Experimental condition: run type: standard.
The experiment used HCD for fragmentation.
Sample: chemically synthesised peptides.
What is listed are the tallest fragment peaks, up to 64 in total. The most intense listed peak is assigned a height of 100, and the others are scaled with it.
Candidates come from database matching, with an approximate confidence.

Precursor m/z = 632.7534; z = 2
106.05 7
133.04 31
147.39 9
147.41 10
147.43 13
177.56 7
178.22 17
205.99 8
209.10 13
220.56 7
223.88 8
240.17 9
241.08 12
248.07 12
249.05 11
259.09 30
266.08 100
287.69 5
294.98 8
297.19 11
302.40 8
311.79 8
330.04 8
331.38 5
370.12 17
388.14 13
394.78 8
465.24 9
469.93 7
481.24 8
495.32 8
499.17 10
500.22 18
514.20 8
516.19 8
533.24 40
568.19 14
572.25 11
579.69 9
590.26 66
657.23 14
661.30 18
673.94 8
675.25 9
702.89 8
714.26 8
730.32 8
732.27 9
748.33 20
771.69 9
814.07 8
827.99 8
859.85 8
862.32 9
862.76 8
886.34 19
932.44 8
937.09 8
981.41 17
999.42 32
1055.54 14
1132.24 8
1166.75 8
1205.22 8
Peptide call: EEEESAGPGLC[+57.0215]S (prob. 0.99)
PTMs: carbamidomethylation on C11; Elemental formula: C49H77N13O24S; Mass error: -0.2 ppm; Matched intensity: 57%; Bonds covered: 9 of 11; Neutral mass: 1263.492 Da
Peak labels: y2 at 266.08 | y6 at 590.26 | y5 at 533.24 | b10 at 999.42 | imm C(cam) at 133.04 | b2 at 259.09 | y8 at 748.33 | b9 at 886.34 | y7 at 661.30 | b3-H2O at 370.12 | b10-H2O at 981.41 | b6-H2O at 657.23 | b3 at 388.14 | b2-H2O at 241.08 | y2-H2O at 248.07 | y6-H2O at 572.25 | b4-H2O at 499.17 | b7 at 732.27 | b6 at 675.25 | y8-H2O at 730.32 | b7-H2O at 714.26 | y1 at 106.05